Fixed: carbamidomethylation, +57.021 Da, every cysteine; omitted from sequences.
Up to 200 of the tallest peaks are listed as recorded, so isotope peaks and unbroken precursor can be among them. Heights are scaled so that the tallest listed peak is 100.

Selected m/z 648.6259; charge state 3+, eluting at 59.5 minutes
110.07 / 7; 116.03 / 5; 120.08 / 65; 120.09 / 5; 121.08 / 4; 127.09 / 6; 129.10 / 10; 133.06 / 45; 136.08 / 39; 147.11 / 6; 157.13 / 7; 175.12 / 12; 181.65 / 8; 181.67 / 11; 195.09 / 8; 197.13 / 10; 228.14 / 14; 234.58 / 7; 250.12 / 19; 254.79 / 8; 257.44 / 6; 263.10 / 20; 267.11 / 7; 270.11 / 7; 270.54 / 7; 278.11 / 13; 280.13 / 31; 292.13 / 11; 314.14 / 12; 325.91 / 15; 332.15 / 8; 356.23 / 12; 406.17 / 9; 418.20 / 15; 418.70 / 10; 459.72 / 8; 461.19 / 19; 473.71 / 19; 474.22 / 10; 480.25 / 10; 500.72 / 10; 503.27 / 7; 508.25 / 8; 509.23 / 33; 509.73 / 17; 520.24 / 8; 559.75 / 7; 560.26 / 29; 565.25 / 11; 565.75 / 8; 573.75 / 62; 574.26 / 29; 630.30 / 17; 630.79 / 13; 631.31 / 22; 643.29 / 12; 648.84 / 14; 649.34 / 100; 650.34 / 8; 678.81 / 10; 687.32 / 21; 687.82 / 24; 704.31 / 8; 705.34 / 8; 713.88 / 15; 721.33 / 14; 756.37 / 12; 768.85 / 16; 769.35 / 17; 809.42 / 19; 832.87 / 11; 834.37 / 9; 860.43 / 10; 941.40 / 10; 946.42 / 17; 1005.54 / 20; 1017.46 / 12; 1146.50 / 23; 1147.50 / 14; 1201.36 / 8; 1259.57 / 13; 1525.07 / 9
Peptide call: GHHEVGSGGQAEINYQFN (high)
Modifications: none | Formula: C83H118N26O29 | Precursor mass error: +0.0 ppm | Bond coverage: 13 of 17 | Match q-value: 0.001 | Protein match: Glutamine synthetase (glnA1, P9WN39) | Species: Mycobacterium tuberculosis | Observed mass: 1942.856 Da | Peptide ends: one end was not made by the enzyme
What each peak is:
  110.07 imm(H)
  116.03 y1-NH3
  120.08 imm(F)
  121.08 imm(F) iso1
  133.06 y1
  136.08 imm(Y)
  195.09 b2
  228.14 int IN
  250.12 int NY-CO
  263.10 y2-NH3
  267.11 int HE
  278.11 int NY
  280.13 y2
  292.13 int YQ
  314.14 b3-H2O
  332.15 b3
  406.17 int NYQ
  461.19 b4
  473.71 b10^2+
  474.22 b10^2+ iso1
  500.72 b11-NH3^2+
  509.23 b11^2+
  509.73 b11^2+ iso1
  520.24 int EINY
  560.26 b5
  565.25 b12-NH3^2+
  565.75 b12-NH3^2+ iso1
  573.75 b12^2+
  574.26 b12^2+ iso1
  630.30 b13^2+
  678.81 b14-NH3^2+
  687.32 b14^2+
  687.82 b14^2+ iso1
  704.31 b7
  768.85 b15^2+
  769.35 b15^2+ iso1
  946.42 b10
  1017.46 b11
  1146.50 b12
  1147.50 b12 iso1
  1259.57 b13

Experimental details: Sample from Mycobacterium tuberculosis H37Rv. The peptides result from digestion with trypsin. The peptides were measured on Orbitrap Eclipse.